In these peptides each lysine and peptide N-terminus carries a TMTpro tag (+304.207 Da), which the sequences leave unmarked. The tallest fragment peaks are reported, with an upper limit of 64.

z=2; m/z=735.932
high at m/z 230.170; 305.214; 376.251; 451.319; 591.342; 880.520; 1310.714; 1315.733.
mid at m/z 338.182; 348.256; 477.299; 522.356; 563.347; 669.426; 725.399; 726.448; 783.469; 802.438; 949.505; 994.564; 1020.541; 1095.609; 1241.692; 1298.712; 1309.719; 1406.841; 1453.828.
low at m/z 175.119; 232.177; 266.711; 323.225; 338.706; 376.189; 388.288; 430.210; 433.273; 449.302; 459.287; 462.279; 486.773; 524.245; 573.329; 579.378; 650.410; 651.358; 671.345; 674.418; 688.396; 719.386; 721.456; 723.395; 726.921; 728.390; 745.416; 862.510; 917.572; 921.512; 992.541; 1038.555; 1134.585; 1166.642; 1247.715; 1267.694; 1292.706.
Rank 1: ATNPGGFAK (0.99)
Calculated mass: 1469.8488 Da; Observed mass: 1469.849 Da; Cleavage: one end was not made by the enzyme; Order not fixed by the main ion series: none
Fragment ions: 451.32 [y1 +K]; 522.36 [y2 +A]; 669.43 [y3 +F]; 726.45 [y4 +G]; 783.47 [y5 +G]; 880.52 [y6 +P]; 994.56 [y7 +N]; 1095.61 [y8 +T]; 376.25 [b1 +A]; 477.30 [b2 +T]; 591.34 [b3 +N]; 688.40 [b4 +P]; 745.42 [b5 +G]; 802.44 [b6 +G]; 949.51 [b7 +F]; 1020.54 [b8 +A]; 459.29 [b2-H2O]; 573.33 [b3-H2O]; 728.39 [b5-NH3]; 348.26 [a1]; 449.30 [a2]; 563.35 [a3]; 921.51 [a7]; 726.92 [precursor-H2O^2]; 430.21 [PGGFA internal]; 305.21 [tag ion]

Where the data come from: The sample was taken from Mus musculus. The sample: strain: C57BL/6J; genotype: wild type; mixed in run: ages 6, 15, 24 and 30 months. Protease for the digest: trypsin. Tandem mass spectra were obtained on Orbitrap Fusion Lumos.